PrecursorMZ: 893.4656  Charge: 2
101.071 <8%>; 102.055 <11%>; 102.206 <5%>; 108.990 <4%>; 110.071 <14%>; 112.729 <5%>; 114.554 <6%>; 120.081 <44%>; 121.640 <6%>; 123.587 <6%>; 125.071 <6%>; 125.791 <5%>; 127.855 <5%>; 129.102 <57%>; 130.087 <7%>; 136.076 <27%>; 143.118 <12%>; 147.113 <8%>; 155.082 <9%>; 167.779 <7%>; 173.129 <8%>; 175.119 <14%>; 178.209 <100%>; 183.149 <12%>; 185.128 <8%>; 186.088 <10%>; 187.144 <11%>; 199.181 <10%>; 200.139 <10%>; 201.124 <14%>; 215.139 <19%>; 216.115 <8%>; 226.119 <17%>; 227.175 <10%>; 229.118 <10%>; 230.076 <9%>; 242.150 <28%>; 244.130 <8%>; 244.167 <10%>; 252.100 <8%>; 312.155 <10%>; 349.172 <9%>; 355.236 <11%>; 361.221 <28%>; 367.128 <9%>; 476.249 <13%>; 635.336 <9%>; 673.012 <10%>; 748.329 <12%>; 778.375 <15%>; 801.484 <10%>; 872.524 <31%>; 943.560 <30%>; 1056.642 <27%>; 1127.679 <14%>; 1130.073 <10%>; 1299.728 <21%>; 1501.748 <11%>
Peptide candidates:
#1 EDIEGDALAALVLN[Deamidated]SVR (confident)
Modified residues: deamidation on N14 | Monoisotopic mass: 1784.9156 Da | Intensity explained: 24% | Bonds covered: 9 of 16 | Neutral mass: 1784.917 Da | Order not fixed by the main ion series: E1-E4, G5-D6, L11-L13, S15-V16
Ion assignments: a_1 102.06, y_1 175.12, internal AALV 355.24, y_3 361.22, y_4 476.25, y_7 801.48, y_8 872.52, y_9 943.56, y_10 1056.64, y_11 1127.68, y_13 1299.73

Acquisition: Sample: Borreliella burgdorferi. Sample conditions: run type: fraction series; strain: B31-5A4; extract: total proteome, high pH reversed-phase fractionation; fraction: fraction 11.